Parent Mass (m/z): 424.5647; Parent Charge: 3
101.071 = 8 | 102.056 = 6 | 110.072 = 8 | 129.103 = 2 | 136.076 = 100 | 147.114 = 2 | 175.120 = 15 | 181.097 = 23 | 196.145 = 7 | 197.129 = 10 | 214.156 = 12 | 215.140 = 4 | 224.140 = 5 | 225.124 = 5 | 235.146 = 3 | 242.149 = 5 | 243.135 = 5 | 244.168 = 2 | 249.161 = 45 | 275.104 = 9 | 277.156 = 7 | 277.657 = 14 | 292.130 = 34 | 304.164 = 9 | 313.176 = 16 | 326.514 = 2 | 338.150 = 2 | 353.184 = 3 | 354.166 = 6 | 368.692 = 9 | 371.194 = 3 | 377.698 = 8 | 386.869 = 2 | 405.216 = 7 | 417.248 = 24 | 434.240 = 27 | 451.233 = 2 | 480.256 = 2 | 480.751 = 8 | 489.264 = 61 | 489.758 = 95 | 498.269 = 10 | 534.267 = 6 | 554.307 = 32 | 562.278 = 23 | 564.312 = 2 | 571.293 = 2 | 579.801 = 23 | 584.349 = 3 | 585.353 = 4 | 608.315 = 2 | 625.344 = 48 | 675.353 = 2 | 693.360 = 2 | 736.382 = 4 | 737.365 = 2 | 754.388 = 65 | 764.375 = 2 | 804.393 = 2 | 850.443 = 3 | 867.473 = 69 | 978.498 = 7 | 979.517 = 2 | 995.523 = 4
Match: IYQLEAHLER
Probability: 99%
Modifications: none
Chemical formula: C57H90N16O17
Calculated monoisotopic mass: 1270.6670 Da
Precursor mass error: +4.1 ppm
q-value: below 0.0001
Protein match: Aminotransferase, class IV (DVU_3047, Q726Q9)
Residues: 69-78
Organism: Nitratidesulfovibrio vulgaris
Observed mass: 1270.672 Da
Stretches of unproven order: none
Fragment annotation: immonium Q (101.071) | immonium E (102.056) | immonium H (110.072) | immonium Y (136.076) | y1+ (175.120) | int(QL-CO) (214.156) | int(LE-CO) (215.140) | int(LE-H2O) (225.124) | int(QL) (242.149) | int(LE) (243.135) | a2+ (249.161) | b2+ (277.156) | y4++ (277.657) | int(YQ) (292.130) | y2+ (304.164) | y5++ (313.176) | int(EAH) (338.150) | int(QLE-H2O) (353.184) | y6-H2O++ (368.692) | int(QLE) (371.194) | y6++ (377.698) | y9+++ (386.869) | b3+ (405.216) | y3+ (417.248) | y7++ (434.240) | int(LEAH) (451.233) | y8-H2O++ (489.264) | y8-NH3++ (489.758) | y8++ (498.269) | y4+ (554.307) | y9-NH3++ (571.293) | y9++ (579.801) | y5-NH3+ (608.315) | y5+ (625.344) | y6-H2O+ (736.382) | y6-NH3+ (737.365) | y6+ (754.388) | y7-NH3+ (850.443) | y7+ (867.473) | y8-NH3+ (978.498) | y8+ (995.523)

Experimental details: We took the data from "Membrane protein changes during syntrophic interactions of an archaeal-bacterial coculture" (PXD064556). The study's record names Nitratidesulfovibrio vulgaris str. Hildenborough and Methanococcus maripaludis S2. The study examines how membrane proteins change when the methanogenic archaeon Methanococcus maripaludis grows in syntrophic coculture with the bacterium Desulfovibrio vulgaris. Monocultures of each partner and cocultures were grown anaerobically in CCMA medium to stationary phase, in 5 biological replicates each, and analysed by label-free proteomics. Sample details: material: whole cells; medium: CCMA medium, anaerobic, 37 °C; time: stationary phase. The sample was digested using trypsin. Fragmentation by HCD; spectra measured on Orbitrap Exploris 480.